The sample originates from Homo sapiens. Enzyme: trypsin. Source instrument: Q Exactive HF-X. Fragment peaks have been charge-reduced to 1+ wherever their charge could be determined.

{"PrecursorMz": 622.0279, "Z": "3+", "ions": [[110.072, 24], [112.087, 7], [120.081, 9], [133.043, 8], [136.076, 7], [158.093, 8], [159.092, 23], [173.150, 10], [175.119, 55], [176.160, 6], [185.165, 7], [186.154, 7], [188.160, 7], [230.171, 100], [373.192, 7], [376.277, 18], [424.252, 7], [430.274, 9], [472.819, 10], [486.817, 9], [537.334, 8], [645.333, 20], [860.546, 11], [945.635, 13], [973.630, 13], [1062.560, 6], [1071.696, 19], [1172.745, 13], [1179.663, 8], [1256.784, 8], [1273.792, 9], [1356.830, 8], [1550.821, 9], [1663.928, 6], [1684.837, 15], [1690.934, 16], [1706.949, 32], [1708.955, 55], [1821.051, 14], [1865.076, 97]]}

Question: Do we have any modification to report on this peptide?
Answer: Yes. Reportable: a TMT 6/10/11-plex tag on the N-terminus and a TMT 6/10/11-plex tag on K2.

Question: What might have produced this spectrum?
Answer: (+229.16)-NK(+229.16)TGLVTTTWER
Probability correct: 0.99
Other candidates: none

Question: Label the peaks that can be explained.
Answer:
112.087: imm R-NH3
158.093: y1-NH3
159.092: imm W
175.119: y1
230.171: cleaved tag
430.274: b4(2+)
486.817: b5(2+)
1062.560: y9
1071.696: b6
1172.745: b7
1273.792: b8
1356.830: b9-H2O

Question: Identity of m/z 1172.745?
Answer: The m/z 1172.745 peak is b7, meaning the first 7 residues (NKTGLVT), charge 1+.

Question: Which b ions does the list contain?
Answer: b4, b5, b6, b7 and b8.

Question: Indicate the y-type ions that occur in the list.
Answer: y1 and y9.

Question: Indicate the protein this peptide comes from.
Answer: DCC-interacting protein 13-beta (APPL2, Q8NEU8), residues 288 to 299.